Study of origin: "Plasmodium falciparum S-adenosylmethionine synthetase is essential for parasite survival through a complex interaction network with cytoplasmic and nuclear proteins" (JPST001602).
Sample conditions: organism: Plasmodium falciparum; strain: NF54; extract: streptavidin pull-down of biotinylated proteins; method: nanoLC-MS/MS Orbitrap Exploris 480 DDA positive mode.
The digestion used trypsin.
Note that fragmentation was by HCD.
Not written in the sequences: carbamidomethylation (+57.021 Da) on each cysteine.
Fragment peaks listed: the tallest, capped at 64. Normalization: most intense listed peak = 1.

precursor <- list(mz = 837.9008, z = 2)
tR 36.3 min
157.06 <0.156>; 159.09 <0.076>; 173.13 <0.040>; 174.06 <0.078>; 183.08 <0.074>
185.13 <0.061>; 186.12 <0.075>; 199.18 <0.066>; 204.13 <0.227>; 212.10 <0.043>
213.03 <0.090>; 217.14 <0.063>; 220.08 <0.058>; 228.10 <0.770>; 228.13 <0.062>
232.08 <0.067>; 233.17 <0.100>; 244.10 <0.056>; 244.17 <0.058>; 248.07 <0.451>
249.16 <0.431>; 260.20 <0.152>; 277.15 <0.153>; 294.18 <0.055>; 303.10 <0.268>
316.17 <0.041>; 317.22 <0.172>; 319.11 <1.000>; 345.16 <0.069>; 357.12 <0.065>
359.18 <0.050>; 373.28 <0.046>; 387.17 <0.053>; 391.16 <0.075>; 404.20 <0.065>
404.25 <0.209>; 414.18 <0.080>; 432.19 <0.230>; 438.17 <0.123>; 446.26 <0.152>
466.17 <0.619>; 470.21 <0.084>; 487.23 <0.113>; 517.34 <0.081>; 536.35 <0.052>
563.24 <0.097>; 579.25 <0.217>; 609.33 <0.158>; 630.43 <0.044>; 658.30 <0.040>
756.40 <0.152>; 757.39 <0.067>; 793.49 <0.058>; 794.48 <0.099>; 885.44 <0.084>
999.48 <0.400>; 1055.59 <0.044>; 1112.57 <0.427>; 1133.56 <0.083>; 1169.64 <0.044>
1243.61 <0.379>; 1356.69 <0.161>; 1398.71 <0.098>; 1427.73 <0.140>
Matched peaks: y(2)+ +IK 260.20, y(3)+ +G 317.22, y(4)+ +E 446.26, y(5)+ +Y 609.33, y(6)+ +F 756.40, y(7)+ +E 885.44, y(8)+ +N 999.48, y(9)+ +I 1112.57, y(10)+ +M 1243.61, y(11)+ +L 1356.69, y(12)+ +A 1427.73, b(2)+ +SC 248.07, b(3)+ +A 319.11, b(4)+ +L 432.19, b(5)+ +M 563.24, b(4)-H2O+ 414.18, b(6)-H2O+ 658.30, a(2)+ 220.08, a(4)+ 404.20, internal AL 185.13, internal CA 232.08, internal NE 244.10, internal ALM 316.17, internal CAL 345.16, internal MIN 359.18, internal NEF 391.16
Putative peptide: SCALMINEFYEGIK, probability 99%
PTMs: only the fixed ones
Explained intensity: 49%
Bonds covered: 11 of 13
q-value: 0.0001
Neutral mass: 1673.787 Da